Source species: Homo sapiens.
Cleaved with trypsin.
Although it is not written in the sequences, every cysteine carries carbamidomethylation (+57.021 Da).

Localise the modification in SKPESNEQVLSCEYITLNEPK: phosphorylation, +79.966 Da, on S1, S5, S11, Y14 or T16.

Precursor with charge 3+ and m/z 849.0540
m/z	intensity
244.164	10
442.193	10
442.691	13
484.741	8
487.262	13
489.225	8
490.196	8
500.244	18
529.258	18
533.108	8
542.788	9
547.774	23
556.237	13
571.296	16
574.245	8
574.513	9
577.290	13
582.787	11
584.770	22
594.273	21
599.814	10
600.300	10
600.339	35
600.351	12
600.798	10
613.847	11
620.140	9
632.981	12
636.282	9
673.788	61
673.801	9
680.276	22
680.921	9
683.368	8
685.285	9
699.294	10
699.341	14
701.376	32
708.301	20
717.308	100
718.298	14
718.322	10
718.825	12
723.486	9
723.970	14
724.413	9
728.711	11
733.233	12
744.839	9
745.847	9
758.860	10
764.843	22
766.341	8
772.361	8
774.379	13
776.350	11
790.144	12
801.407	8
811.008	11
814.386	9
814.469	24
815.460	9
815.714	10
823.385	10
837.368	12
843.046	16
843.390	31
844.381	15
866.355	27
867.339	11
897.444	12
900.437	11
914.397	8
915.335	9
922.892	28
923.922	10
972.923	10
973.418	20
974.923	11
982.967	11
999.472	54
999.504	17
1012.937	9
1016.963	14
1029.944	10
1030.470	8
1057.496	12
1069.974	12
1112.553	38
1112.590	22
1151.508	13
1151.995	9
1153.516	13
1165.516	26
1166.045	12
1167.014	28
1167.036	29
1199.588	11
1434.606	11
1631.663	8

There is a fit between y6 at 701.376, b14²⁺ at 866.355 and b15²⁺ at 922.892 and Y14, and none between y6 at 701.376, b14²⁺ at 866.355 and b15²⁺ at 922.892 and T16. Checked against y10²⁺ at 673.788, y8 at 1057.496 and b11 at 1199.588: Y14 fits, no fit for S11. When tested against y10²⁺ at 673.788, y11²⁺ at 717.308 and b9 at 999.472, the placement at Y14 holds and the placement at S5 does not. Modification site Y14, peptide SKPESNEQVLSCEY(ph)ITLNEPK.

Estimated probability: 0.99
Interpreted peaks: 717.31 y11²⁺, 673.79 y10²⁺, 999.47 b9, 1112.55 b10, 600.34 y5, 701.38 y6, 843.39 parent-NH3³⁺, 922.89 b15²⁺, 866.36 b14²⁺, 1165.52 y19²⁺, 814.47 y7, 547.77 b10-H2O²⁺, 764.84 y12-H2O²⁺, 584.77 y9-H2O²⁺, 973.42 b16²⁺, 708.30 y11-H2O²⁺, 529.26 b5, 500.24 b9²⁺, 843.05 parent-H2O³⁺, 1151.51 b19²⁺, 1057.50 y8, 1199.59 b11, 823.39 y13²⁺, 244.16 y2, 442.19 b8-NH3²⁺, 600.80 b11²⁺ M+1, 1029.94 b17²⁺, 600.30 b11²⁺, 620.14 internal SCEY(ph), 744.84 b13²⁺, 814.39 y13-H2O²⁺, 490.20 internal LSCE, 772.36 b7, 533.11 internal CEY(ph), 683.37 y6-H2O